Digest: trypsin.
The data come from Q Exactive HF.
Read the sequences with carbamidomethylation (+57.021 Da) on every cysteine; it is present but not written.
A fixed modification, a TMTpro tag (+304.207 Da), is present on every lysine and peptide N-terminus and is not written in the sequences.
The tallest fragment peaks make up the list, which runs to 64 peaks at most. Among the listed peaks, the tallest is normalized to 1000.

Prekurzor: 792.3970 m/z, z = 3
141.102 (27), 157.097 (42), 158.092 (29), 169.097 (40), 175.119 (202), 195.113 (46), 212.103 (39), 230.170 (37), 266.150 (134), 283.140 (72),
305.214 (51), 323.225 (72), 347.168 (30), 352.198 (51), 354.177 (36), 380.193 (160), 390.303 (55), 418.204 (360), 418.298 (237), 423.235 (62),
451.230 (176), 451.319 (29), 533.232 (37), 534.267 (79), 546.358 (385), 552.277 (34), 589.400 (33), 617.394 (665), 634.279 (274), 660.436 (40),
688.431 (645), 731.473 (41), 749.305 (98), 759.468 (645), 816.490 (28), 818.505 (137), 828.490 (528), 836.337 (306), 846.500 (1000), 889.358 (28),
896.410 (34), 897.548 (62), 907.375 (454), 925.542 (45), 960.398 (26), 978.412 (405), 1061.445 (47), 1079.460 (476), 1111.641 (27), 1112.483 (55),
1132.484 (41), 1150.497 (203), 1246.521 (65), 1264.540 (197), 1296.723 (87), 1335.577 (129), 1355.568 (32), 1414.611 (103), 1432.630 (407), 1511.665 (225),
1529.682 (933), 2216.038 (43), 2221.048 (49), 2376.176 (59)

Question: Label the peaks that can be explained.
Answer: 175.119 y1; 347.168 y3; 418.204 y4; 533.232 y5; 634.279 y6; 749.305 y7; 836.337 y8; 907.375 y9; 978.412 y10; 1079.460 y11; 1150.497 y12; 1264.540 y13; 1335.577 y14; 1432.630 y15; 1529.682 y16; 418.298 b1; 546.358 b2; 617.394 b3; 688.431 b4; 759.468 b5; 846.500 b6; 1111.641 b9; 1296.723 b11; 158.092 y1-NH3; 889.358 y9-H2O; 960.398 y10-H2O; 1061.445 y11-H2O; 1132.484 y12-H2O; 1246.521 y13-H2O; 1414.611 y15-H2O; 1511.665 y16-H2O; 828.490 b6-H2O; 925.542 b7-H2O; 390.303 a1; 589.400 a3; 660.436 a4; 731.473 a5; 818.505 a6; 141.102 PA-CO internal; 169.097 PA internal; 195.113 PP internal; 266.150 PPA internal; 283.140 PAN internal; 354.177 PANA internal; 380.193 PPAN internal; 451.230 PPANA internal; 552.277 PPANAT internal; 305.214 whole tag

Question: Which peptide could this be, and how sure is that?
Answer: IQAAASPPANATAASDTN(deam)AGDR
Reliability: confident

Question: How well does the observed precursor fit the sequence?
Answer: Since the calculated m/z is 792.3968, the error works out to +0.3 ppm.

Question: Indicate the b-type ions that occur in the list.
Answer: b1, b2, b3, b4, b5, b6, b9 and b11.

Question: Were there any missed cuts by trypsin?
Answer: There are none.